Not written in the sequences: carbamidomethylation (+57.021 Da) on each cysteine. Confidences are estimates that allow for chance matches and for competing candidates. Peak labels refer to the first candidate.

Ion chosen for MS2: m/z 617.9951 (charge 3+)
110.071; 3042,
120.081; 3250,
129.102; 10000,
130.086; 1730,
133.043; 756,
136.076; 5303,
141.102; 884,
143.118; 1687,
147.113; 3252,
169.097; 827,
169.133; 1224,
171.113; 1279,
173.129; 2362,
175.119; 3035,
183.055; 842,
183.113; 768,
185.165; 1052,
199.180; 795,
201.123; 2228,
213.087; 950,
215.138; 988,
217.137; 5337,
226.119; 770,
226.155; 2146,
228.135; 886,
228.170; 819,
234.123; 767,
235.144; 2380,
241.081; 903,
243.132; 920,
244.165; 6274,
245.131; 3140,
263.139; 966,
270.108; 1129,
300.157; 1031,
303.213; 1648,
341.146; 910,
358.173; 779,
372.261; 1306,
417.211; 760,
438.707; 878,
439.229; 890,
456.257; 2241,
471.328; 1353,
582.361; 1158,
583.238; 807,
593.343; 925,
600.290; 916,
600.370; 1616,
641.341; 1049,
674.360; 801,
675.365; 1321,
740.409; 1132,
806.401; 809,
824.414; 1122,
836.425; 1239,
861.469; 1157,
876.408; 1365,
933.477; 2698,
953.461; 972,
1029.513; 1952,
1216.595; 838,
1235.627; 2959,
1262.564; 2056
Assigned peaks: 147.113 (y(1) +K) | 244.165 (y(2) +P) | 372.261 (y(3) +K) | 471.328 (y(4) +V) | 600.370 (y(5) +E) | 241.081 (b(2) +(pyro)-QE) | 583.238 (b(5) +IND) | 824.414 (b(7) +KL) | 953.461 (b(8) +E) | 129.102 (y(1)-H2O) | 130.086 (y(1)-NH3) | 226.155 (y(2)-H2O) | 582.361 (y(5)-H2O) | 806.401 (b(7)-H2O) | 213.087 (a(2))
Match: (pyro)-QEINDKLEEGLEVKPK
ID confidence: 0.99
PTMs: cyclisation to pyroglutamate on the N-terminus
Theoretical neutral mass: 1850.9626 Da
Mass error: +0.5 ppm
Matched intensity: 31%
Cleavages seen: 9 of 15
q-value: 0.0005
Neutral mass: 1850.963 Da
Order taken from the database: Q1-E2, I3-D5, K6-L7, E9-L11

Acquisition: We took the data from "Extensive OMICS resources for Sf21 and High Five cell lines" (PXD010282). Organisms in this study: Spodoptera frugiperda and Trichoplusia ni. Conditions of this sample: strain: Sf21; material: cells; extract: tryptic peptides, high pH reversed-phase prefractionated; method: MaxQuant Andromeda peak list, HCD FTMS. The proteins were cleaved with trypsin. Where isotope peaks gave a fragment's charge, it was converted to its singly charged m/z.